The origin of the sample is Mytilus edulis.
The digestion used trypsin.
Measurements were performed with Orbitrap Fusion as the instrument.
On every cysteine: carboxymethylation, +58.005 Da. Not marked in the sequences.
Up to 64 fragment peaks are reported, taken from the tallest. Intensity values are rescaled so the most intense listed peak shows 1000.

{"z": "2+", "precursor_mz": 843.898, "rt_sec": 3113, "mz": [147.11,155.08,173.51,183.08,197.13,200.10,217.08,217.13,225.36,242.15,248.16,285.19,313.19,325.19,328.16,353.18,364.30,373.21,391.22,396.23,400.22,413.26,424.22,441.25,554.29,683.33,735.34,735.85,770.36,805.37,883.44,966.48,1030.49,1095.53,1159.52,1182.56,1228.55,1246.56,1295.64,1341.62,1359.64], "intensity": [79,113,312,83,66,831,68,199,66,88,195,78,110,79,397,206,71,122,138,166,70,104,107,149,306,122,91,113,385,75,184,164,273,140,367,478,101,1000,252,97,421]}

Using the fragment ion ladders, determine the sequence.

Converting the precursor at m/z 843.898 (2+) to neutral mass gives 1685.781 Da.

Take water plus a proton (19.018) as the start and read the y series from the C-terminus:
y1 147.11: +128.09 = K
y2 248.16: +101.05 = T
y3 391.22: +143.06 = E(+14.02)
y4 554.29: +163.07 = Y
y5 683.33: +129.04 = E
y6 770.36: +87.03 = S
y7 883.44: +113.08 = L/I
y8 1030.49: +147.05 = M(+15.99)
y9 1159.52: +129.03 = E
y10 1246.56: +87.04 = S
y11 1359.64: +113.08 = L/I
Gap from the last y ion to MH+: 327.15 = residues left unassigned

Beginning at a proton (1.007), read the b ions from the N-terminus:
b(n) 200.10: +199.09 = a gap consistent with A + Q
b(n) 328.16: +128.06 = Q
b(n) 441.25: +113.09 = L/I

Reading, N- to C-terminus: [199.09 Da]QLSEM[Oxidation]LSEYE[Methyl]TK (unresolved stretches are given as masses). L stands for leucine or isoleucine, which have the same mass.

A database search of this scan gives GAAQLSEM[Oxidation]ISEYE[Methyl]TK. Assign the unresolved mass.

GAA weighs 199.096, for the gap of 199.09.
The peptide's calculated mass is 1685.782 Da.

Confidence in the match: highly likely, 90%
Identified fragments:
- y(1), 147.11
- b(3), 200.10
- int(SE), 217.08
- int(QL), 242.15
- y(2), 248.16
- int(AQL), 313.19
- b(4), 328.16
- y(3)-H2O, 373.21
- y(3), 391.22
- int(AQLS), 400.22
- a(5), 413.26
- b(5)-NH3, 424.22
- b(5), 441.25
- y(4), 554.29
- y(5), 683.33
- y(12)-H2O++, 735.34
- y(12)-NH3++, 735.85
- y(6), 770.36
- y(7), 883.44
- y(8)-CH4SO, 966.48
- y(8), 1030.49
- y(9)-CH4SO, 1095.53
- y(9), 1159.52
- y(10)-CH4SO, 1182.56
- y(10)-H2O, 1228.55
- y(10), 1246.56
- y(11)-CH4SO, 1295.64
- y(11)-H2O, 1341.62
- y(11), 1359.64